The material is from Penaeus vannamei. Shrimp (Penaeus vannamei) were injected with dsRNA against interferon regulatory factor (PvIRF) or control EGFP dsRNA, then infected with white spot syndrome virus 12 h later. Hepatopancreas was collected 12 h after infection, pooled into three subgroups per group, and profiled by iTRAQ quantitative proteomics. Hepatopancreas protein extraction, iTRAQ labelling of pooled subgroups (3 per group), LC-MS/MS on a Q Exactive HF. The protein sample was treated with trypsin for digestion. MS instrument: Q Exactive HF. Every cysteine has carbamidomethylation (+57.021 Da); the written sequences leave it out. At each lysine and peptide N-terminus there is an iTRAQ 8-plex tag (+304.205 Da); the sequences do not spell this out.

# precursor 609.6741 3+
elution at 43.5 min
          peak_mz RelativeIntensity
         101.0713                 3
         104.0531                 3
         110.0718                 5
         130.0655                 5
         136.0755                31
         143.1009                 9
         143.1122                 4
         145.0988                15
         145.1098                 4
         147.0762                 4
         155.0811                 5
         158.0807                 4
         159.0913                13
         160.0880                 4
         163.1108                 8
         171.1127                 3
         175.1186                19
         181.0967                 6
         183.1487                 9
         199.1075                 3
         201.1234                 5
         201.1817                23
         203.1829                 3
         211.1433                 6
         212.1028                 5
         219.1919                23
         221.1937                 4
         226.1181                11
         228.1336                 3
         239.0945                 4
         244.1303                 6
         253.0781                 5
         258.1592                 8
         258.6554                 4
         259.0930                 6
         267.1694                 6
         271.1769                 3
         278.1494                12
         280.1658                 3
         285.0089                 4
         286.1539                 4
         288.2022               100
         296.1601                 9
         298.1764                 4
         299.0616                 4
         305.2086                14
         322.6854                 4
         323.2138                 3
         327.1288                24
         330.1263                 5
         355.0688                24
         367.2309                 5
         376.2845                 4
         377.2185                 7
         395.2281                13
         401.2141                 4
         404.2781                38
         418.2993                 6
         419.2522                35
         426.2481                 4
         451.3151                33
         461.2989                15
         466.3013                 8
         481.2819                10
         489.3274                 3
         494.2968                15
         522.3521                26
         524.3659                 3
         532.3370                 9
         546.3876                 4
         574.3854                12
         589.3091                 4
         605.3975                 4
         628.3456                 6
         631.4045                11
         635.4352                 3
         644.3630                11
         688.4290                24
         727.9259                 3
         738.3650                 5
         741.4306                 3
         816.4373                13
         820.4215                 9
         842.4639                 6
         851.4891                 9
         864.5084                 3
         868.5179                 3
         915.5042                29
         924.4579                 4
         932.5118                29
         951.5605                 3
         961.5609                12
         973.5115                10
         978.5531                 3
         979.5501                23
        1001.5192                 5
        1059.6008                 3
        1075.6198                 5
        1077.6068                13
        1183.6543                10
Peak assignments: 175.1186 = y1+ | 401.2141 = y3+ | 628.3456 = y5+ | 842.4639 = y7+ | 973.5115 = y8+ | 1183.6543 = y10+ | 419.2522 = b1+ | 644.3630 = b3+ | 741.4306 = b4+ | 286.1539 = y2-H2O+ | 101.0713 = imm. Q | 104.0531 = imm. M
ID: NPQPIMTINLPER (0.90)
Mods: only the fixed ones | Theoretical neutral mass: 1826.0027 Da | Precursor error: -1.2 ppm | Explained intensity: 11% | From protein: Putative mRNA export factor (C7M84_000402, A0A423TWP5) | Location: 76-88 | Protein's organism: Penaeus vannamei | Neutral mass: 1826.000 Da